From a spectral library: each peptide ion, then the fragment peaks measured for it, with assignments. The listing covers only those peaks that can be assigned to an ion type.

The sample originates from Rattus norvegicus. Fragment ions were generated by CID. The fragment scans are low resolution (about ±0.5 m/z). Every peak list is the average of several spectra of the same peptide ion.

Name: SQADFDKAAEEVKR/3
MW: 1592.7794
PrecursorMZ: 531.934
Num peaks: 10
216.10 5 b2
460.50 2 y12³⁺
466.00 6 y8²⁺
514.50 41 y9-H2O²⁺
597.10 9 y10²⁺ or b11²⁺
654.60 18 y11²⁺
660.40 3 y5
661.30 1 y5+i
681.00 5 y12-H2O²⁺
690.10 100 y12²⁺
ID confidence: very strong

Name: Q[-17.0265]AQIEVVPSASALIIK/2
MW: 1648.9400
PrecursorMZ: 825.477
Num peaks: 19
311.00 3 b3
396.10 3 a4
424.20 6 b4
553.20 15 b5
644.40 3 y6
652.10 35 b6
653.20 6 b6+i
751.10 78 b7
752.10 7 b7+i
802.30 4 y8
899.50 100 y9
998.50 39 y10
1006.40 2 b10
1097.60 16 y11
1098.40 1 y11+i
1226.60 7 y12
1227.50 3 y12+i
1390.60 6 b14
1391.50 3 b14+i
ID confidence: very strong

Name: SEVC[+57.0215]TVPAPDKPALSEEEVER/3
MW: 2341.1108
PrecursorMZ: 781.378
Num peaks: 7
658.20 11 b6-H2O
659.30 4 b6-H2O+i
676.30 9 b6
677.20 3 b6+i
749.80 8 y13²⁺
834.20 100 y15²⁺
877.30 4 y7
ID confidence: very strong